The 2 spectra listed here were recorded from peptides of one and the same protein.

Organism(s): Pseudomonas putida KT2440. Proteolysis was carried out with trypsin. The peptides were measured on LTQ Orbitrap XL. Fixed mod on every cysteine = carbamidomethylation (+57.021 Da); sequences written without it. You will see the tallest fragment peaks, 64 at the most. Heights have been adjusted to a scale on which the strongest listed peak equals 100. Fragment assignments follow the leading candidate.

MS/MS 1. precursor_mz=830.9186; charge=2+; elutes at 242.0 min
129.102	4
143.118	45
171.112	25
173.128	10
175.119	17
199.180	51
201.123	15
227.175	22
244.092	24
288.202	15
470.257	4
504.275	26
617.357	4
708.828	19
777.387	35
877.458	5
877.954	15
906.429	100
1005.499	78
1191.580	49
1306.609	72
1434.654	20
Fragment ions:
m/z 175.119: y1
m/z 288.202: y2
m/z 504.275: y4
m/z 617.357: y5
m/z 777.387: y6
m/z 906.429: y7
m/z 1005.499: y8
m/z 1191.580: y9
m/z 1306.609: y10
m/z 1434.654: y11
m/z 227.175: b2
m/z 470.257: b4
m/z 708.828: y11-H2O++
m/z 199.180: a2
m/z 173.128: int. LS-CO
m/z 201.123: int. LS
m/z 244.092: int. QD
Best hit: LLQDWVECLSELR - 99%

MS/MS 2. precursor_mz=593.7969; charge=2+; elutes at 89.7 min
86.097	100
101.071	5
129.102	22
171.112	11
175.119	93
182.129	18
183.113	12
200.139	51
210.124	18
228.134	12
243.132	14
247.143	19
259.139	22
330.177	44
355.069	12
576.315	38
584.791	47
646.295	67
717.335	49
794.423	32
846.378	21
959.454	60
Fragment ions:
m/z 175.119: y1
m/z 646.295: y5
m/z 717.335: y6
m/z 846.378: y7
m/z 959.454: y8
m/z 228.134: b2
m/z 210.124: b2-H2O
m/z 101.071: a1
m/z 200.139: a2
m/z 584.791: prec-H2O++
m/z 243.132: int. LE
m/z 86.097: imm. L/I
Best hit: QVLEAPQMDR - 99%

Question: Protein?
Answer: Thiamine triphosphatase (ygiF, Q88CJ4).

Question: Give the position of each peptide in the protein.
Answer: LLQDWVECLSELR (254-266), QVLEAPQMDR (403-412).

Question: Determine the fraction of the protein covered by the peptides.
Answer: The peptides include 23 of the 455 residues of the protein (5%).